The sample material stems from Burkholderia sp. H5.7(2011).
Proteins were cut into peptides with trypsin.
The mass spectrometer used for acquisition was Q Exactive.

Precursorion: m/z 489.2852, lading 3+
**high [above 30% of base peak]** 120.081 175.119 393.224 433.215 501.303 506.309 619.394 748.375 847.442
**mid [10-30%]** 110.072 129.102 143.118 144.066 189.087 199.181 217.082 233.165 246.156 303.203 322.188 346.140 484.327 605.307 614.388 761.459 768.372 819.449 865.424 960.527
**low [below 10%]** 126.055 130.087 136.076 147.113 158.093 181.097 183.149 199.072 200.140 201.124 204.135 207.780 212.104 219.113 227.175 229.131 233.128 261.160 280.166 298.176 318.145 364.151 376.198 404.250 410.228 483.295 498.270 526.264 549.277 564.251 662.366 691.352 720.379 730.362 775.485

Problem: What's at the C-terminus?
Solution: R (arginine).

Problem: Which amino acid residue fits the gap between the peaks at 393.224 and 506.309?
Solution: The gap amounts to 113.085; the matching residue is leucine or isoleucine (L/I) at residue mass 113.084.

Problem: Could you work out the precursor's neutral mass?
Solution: Multiplying (m/z − 1.00728) by 3 gives a neutral mass of 1464.834 Da.

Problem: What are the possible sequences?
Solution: LAHPNTGGVILFAR - 99%

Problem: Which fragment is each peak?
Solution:
| m/z | ion |
|---|---|
| 110.07 | H immonium |
| 120.08 | F immonium |
| 158.09 | y1-17 |
| 175.12 | y1 |
| 199.18 | internal-IL-28 |
| 212.10 | internal-PN |
| 219.11 | internal-FA |
| 227.18 | internal-IL |
| 229.13 | y2-17 |
| 233.17 | internal-LF-28 |
| 246.16 | y2 |
| 261.16 | internal-LF |
| 322.19 | b3 |
| 376.20 | y3-17 |
| 393.22 | y3 |
| 506.31 | y4 |
| 526.26 | internal-PNTGGV |
| 619.39 | y5 |
| 691.35 | b7 |
| 720.38 | a8 |
| 730.36 | b8-18 |
| 748.38 | b8 |
| 775.49 | y7 |
| 819.45 | a9 |
| 847.44 | b9 |
| 960.53 | b10 |
Probably mixed in: DTFIPTVGK (2+, m/z 489.27): y1 147.11, y2 204.14, b2 217.08, y3 303.20, b3 364.15, y4 404.25, y5 501.30, y6 614.39, y7 761.46